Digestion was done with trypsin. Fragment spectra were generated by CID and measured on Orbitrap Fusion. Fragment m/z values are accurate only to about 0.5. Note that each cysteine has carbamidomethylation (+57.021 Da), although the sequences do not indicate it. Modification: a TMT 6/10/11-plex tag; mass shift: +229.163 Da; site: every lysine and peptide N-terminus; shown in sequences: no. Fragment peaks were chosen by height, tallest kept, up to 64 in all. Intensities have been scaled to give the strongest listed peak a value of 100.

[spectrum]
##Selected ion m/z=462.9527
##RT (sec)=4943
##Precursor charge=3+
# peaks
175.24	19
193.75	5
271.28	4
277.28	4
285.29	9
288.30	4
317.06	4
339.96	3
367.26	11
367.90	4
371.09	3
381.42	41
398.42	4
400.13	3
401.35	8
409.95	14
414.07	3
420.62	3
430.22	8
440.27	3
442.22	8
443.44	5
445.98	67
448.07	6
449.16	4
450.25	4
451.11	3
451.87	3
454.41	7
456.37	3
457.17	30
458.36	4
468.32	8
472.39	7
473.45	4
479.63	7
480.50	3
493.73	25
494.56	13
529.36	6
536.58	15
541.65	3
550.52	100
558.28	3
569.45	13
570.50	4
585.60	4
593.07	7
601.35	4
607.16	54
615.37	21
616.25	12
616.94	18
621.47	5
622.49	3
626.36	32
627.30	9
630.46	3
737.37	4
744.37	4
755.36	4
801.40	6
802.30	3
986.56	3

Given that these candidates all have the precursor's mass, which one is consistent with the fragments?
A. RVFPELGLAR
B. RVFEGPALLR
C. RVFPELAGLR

The answer is B, RVFEGPALLR.

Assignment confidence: 99%
Fragment matches: 175.24 [y1+]; 288.30 [y2+]; 401.35 [y3+]; 472.39 [y4+]; 569.45 [y5+]; 285.29 [y5++]; 626.36 [y6+]; 755.36 [y7+]; 451.87 [y8++]; 381.42 [b4++]; 409.95 [b5++]; 986.56 [b7+]; 493.73 [b7++]; 550.52 [b8++]; 607.16 [b9++]; 271.28 [y2-NH3+]; 454.41 [y4-H2O+]; 615.37 [b3-NH3+]; 457.17 [parent-H2O+++]; 570.50 [y5+ isotope]; 627.30 [y6+ isotope]